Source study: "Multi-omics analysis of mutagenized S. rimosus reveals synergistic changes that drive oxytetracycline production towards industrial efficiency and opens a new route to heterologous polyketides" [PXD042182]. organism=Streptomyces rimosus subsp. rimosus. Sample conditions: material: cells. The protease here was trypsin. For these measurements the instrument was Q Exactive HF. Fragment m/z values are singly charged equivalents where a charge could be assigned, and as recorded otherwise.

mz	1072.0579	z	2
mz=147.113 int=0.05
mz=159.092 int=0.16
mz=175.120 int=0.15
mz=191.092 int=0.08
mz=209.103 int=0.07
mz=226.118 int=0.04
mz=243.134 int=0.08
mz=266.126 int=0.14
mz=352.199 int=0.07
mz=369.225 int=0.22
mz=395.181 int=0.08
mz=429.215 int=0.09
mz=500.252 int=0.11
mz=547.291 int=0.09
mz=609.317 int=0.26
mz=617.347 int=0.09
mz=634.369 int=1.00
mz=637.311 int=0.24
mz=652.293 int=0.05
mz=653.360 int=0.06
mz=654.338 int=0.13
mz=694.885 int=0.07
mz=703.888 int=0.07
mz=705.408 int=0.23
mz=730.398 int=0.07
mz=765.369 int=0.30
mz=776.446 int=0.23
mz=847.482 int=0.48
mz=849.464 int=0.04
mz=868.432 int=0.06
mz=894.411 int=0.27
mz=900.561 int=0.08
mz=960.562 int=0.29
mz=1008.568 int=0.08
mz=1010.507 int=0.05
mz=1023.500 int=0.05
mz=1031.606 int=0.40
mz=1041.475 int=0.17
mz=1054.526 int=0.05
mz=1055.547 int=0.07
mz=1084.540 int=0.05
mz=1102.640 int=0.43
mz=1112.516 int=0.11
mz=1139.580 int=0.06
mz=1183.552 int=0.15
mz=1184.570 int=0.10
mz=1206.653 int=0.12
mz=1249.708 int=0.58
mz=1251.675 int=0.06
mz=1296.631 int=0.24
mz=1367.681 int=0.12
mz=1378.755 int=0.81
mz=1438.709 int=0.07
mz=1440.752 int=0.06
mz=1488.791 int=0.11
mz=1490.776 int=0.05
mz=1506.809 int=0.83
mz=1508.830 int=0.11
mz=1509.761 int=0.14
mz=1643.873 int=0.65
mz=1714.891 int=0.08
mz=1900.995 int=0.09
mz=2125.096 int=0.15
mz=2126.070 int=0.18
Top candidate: LEWAHQEFAAIAAAPPAPPR, probability 99%
Calculated mass: 2142.1011 Da | Error: +0.1 ppm | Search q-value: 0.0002 | Protein's organism: Streptomyces rimosus | Precursor neutral mass: 2142.101 Da
Peaks accounted for: Imm-W at 159.092 | y1 at 175.120 | internal AH at 209.103 | b2 at 243.134 | internal HQ at 266.126 | y3-NH3 at 352.199 | y3 at 369.225 | internal WAH at 395.181 | b3 at 429.215 | b4 at 500.252 | a5 at 609.317 | y6-NH3 at 617.347 | y6 at 634.369 | b5 at 637.311 | y7 at 705.408 | b6 at 765.369 | y8 at 776.446 | y9 at 847.482 | b7 at 894.411 | y10 at 960.562 | y11 at 1031.606 | b8 at 1041.475 | y12 at 1102.640 | b9 at 1112.516 | b10 at 1183.552 | y13 at 1249.708 | b11 at 1296.631 | b12 at 1367.681 | y14 at 1378.755 | b13 at 1438.709 | y15-H2O at 1488.791 | y15 at 1506.809 | b14 at 1509.761 | y16 at 1643.873 | y17 at 1714.891 | y18 at 1900.995